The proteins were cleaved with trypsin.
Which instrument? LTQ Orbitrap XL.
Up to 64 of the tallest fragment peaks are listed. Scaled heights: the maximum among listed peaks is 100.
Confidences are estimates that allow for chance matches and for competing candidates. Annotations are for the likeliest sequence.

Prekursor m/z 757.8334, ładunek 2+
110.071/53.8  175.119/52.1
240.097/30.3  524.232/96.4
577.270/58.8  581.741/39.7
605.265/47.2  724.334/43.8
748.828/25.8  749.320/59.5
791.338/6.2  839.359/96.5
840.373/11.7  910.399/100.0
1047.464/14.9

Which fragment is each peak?
ion	m/z
immonium H	110.071
y1	175.119
b2	240.097
y9^2+	524.232
a5	577.270
y10^2+	581.741
b5	605.265
y6	724.334
prec-H2O^2+	748.828
prec-NH3^2+	749.320
b7	791.338
y7	839.359
y8	910.399
y9	1047.464

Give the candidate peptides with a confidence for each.
[Gln->pyro-Glu]-QQLDHADNNSYAR [99%]